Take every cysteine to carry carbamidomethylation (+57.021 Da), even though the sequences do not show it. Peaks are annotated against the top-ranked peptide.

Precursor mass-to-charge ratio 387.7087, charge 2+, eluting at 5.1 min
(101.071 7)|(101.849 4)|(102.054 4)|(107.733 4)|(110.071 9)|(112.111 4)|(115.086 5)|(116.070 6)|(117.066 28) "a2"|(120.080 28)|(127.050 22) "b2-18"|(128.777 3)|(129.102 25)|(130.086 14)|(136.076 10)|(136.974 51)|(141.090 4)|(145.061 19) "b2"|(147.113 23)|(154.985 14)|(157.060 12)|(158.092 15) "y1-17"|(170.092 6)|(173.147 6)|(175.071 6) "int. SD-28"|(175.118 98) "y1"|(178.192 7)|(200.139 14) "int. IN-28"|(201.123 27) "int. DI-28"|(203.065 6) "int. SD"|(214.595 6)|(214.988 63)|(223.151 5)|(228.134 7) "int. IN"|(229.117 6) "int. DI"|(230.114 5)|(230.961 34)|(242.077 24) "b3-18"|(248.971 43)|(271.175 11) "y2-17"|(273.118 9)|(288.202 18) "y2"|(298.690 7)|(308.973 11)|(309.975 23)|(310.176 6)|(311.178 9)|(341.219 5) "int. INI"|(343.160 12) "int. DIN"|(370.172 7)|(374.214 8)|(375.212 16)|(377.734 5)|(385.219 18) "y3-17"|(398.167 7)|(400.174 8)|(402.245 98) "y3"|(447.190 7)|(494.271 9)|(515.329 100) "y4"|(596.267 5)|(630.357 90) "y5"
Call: GSDINIR
Confidence: low
Also possible: GSDLNLR (low)
Neutral mass: 773.403 Da

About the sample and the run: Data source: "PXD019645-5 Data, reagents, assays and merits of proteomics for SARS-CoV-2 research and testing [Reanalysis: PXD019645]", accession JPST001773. Proteolysis was carried out with trypsin. The experiment used Orbitrap Fusion Lumos as its mass spectrometer.